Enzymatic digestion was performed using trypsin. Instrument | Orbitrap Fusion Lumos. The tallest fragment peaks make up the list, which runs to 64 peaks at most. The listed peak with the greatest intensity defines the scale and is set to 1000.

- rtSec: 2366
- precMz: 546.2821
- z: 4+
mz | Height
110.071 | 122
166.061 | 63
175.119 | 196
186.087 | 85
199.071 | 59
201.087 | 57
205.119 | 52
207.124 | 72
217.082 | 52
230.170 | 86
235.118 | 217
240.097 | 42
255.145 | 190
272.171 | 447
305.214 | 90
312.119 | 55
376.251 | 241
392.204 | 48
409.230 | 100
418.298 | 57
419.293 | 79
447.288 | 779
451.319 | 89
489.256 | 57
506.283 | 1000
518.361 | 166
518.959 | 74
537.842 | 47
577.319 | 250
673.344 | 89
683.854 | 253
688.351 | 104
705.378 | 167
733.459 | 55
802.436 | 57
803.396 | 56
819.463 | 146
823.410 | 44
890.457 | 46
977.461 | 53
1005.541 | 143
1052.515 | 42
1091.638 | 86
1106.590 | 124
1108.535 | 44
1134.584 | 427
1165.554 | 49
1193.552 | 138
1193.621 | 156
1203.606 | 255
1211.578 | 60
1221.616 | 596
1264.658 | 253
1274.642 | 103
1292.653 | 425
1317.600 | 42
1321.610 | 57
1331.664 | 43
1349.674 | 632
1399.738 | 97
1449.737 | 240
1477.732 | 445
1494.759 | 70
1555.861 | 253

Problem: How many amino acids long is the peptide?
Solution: Residue count: 16.

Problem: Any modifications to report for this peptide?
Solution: Yep: a TMTpro tag on the N-terminus.

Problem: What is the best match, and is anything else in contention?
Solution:
1. (+304.21)-TRQEWESAGQQAPHPR [99%]

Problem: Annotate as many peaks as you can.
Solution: 110.07: immonium H, 175.12: y1, 186.09: int. GQ, 199.07: int. ES-H2O, 205.12: y3++, 207.12: int. PH-CO, 217.08: int. ES, 235.12: int. PH, 255.15: y2-NH3, 272.17: y2, 305.21: intact tag, 392.20: y3-NH3, 409.23: y3, 489.26: y4-NH3, 506.28: y4, 577.32: y5, 688.35: y6-NH3, 705.38: y6, 802.44: b4-NH3, 803.40: b11++, 819.46: b4, 890.46: y8, 1005.54: b5, 1106.59: a6, 1134.58: b6, 1193.62: a7, 1203.61: b7-H2O, 1221.62: b7, 1264.66: a8, 1274.64: b8-H2O, 1292.65: b8, 1331.66: b9-H2O, 1349.67: b9, 1449.74: a10, 1477.73: b10